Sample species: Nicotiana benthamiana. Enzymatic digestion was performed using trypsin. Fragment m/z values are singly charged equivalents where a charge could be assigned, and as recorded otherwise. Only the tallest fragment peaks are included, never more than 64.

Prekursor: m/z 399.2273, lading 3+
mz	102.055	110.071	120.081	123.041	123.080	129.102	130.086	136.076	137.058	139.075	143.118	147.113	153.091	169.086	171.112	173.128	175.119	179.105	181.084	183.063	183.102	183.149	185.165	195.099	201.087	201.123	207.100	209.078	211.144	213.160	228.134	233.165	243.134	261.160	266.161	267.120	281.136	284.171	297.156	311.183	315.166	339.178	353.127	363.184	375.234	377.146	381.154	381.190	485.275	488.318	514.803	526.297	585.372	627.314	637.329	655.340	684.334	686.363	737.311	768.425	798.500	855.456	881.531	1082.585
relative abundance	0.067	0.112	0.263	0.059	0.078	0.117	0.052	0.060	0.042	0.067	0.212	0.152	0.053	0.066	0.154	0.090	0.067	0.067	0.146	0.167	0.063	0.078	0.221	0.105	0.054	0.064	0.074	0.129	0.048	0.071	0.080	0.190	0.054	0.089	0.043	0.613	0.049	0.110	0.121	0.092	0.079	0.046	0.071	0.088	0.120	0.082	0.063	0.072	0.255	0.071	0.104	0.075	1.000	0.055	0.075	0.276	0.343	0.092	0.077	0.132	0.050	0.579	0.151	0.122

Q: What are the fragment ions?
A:
- 147.11: y1 +K
- 284.17: y2 +H
- 526.30: y4 +EL
- 655.34: y5 +E
- 768.43: y6 +I
- 855.46: y7 +S
- 1082.59: y10 +GGI
- 171.11: b2 +LG
- 228.13: b3 +G
- 129.10: y1-18
- 130.09: y1-17
- 266.16: y2-18
- 637.33: y5-18
- 143.12: a2
- 315.17: int GGIS
- 102.06: immonium E
- 110.07: immonium H

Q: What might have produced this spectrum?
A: LGGISIEELHK (99%)

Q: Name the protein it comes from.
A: Nuclear pore complex protein Nup85 (LOC104223085, A0A1U7WET1, Nicotiana sylvestris), residues 456 to 466; the same sequence is also encoded elsewhere (other genes: 4).

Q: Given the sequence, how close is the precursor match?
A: Using the theoretical m/z of 399.2276, one obtains an error of -0.6 ppm.

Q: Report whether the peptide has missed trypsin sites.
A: Missed sites: 0.

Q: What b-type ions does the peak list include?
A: b2 and b3.